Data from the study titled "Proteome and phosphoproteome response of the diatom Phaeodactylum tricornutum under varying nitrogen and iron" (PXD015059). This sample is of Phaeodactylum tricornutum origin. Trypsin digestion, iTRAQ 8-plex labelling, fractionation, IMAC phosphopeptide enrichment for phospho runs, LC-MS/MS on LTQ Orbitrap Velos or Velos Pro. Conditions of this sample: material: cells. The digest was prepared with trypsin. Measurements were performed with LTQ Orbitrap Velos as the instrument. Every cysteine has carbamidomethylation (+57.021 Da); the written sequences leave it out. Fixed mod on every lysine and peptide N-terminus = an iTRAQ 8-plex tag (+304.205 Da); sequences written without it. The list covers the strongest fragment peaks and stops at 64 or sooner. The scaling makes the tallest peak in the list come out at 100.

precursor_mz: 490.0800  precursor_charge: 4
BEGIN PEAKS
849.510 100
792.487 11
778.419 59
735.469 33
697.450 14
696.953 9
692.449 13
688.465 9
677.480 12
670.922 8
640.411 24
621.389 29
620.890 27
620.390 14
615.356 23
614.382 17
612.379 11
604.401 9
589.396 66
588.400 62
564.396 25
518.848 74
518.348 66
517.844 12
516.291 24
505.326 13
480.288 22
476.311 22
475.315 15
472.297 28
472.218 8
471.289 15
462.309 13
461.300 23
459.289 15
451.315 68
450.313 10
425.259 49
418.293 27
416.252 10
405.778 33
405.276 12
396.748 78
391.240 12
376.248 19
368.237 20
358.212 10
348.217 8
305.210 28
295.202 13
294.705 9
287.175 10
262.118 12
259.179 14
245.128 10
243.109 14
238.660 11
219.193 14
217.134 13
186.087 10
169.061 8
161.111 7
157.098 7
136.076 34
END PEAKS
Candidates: {"SLVKPFLLK": "98%"}
Mods: only the fixed ones | Elemental formula: C73[13C]21H161N20[15N]3O20 | Monoisotopic mass: 1956.2904 Da | Explained intensity: 18% | Observed mass: 1956.291 Da
Interpreted peaks:
BEGIN PEAKS
849.510 100 <?>
792.487 11 <?>
778.419 59 <?>
735.469 33 <?>
697.450 14 <b7^2+>
696.953 9 <?>
692.449 13 <?>
688.465 9 <?>
677.480 12 <y3>
670.922 8 <?>
640.411 24 <?>
621.389 29 <?>
620.890 27 <?>
620.390 14 <?>
615.356 23 <?>
614.382 17 <?>
612.379 11 <?>
604.401 9 <b3>
589.396 66 <?>
588.400 62 <?>
564.396 25 <y2>
518.848 74 <b4^2+>
518.348 66 <?>
517.844 12 <?>
516.291 24 <?>
505.326 13 <b2>
480.288 22 <?>
476.311 22 <?>
475.315 15 <?>
472.297 28 <?>
472.218 8 <?>
471.289 15 <?>
462.309 13 <?>
461.300 23 <y5^2+>
459.289 15 <?>
451.315 68 <y1>
450.313 10 <?>
425.259 49 <?>
418.293 27 <?>
416.252 10 <?>
405.778 33 <?>
405.276 12 <?>
396.748 78 <?>
391.240 12 <?>
376.248 19 <?>
368.237 20 <?>
358.212 10 <?>
348.217 8 <?>
305.210 28 <whole tag>
295.202 13 <?>
294.705 9 <?>
287.175 10 <?>
262.118 12 <?>
259.179 14 <?>
245.128 10 <?>
243.109 14 <?>
238.660 11 <?>
219.193 14 <?>
217.134 13 <?>
186.087 10 <?>
169.061 8 <?>
161.111 7 <?>
157.098 7 <?>
136.076 34 <?>
END PEAKS